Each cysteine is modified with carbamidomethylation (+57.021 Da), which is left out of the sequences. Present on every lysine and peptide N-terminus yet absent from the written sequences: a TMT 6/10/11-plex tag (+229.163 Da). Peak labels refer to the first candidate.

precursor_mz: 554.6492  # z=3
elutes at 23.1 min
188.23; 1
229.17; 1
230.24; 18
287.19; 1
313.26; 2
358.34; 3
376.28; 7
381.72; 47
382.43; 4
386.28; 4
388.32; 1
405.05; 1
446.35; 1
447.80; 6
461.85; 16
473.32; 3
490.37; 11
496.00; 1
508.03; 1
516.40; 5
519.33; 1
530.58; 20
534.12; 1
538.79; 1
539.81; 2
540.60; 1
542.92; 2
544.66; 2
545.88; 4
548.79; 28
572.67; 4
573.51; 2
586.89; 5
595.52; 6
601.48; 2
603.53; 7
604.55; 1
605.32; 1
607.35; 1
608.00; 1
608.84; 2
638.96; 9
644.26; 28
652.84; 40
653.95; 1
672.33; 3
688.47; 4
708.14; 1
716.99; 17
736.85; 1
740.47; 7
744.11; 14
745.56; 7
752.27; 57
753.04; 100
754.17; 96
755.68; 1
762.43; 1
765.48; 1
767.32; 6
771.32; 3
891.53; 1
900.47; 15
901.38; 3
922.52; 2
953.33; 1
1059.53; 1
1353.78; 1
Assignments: 376.28 (y1+), 461.85 (b7++), 490.37 (y2+), 530.58 (b8++), 548.79 (p-H2O+++), 595.52 (y8++), 601.48 (b4+), 603.53 (y3+), 604.55 (y3+ isotope), 638.96 (y9++), 644.26 (b10++), 672.33 (b5+), 688.47 (y10++), 740.47 (y4+), 771.32 (b6+), 891.53 (y5+), 922.52 (b7+)
Proposed sequence: GVSQAVEHINK + a sodium ion in place of a proton (+21.982 Da) (site open)
Confidence: 90%
Also possible: none close

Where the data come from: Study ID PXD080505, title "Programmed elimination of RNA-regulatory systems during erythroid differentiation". The study's record names Homo sapiens and Mus musculus. Recorded for this sample: material: sorted blood reticulocytes; method: TMT multiplexed, SPS-MS3 with FAIMS; fraction: BPRP fraction 05. Digestion was done with trypsin. Fragmentation: CID. The fragment scans are low resolution (about ±0.5 m/z).